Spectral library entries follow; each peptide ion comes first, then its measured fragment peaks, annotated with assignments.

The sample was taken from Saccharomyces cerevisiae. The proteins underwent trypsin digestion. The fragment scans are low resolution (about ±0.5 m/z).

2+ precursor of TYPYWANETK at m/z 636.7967
233.17 4
237.17 14 a2
238.17 8
248.20 3 y2
261.17 11
265.16 9 b2
266.16 2
299.19 3
359.24 2 y3-H2O
447.24 3 y7-H2O++
491.29 8 y4
492.29 3 y4 M+1
501.25 3
504.78 100 y8++
505.28 49
505.78 12
518.28 4
524.31 3
530.29 2
558.26 2
562.32 22 y5
564.33 3
564.82 3
578.26 2
586.32 5 y9++
586.81 3
587.32 3
614.32 2
619.32 2
733.37 2
748.40 39 y6
749.40 17 y6 M+1
750.41 5
761.36 4
762.36 2
911.45 13 y7
912.46 6 y7 M+1
1008.51 31 y8
1009.52 15 y8 M+1
1010.51 2
ID confidence: 99%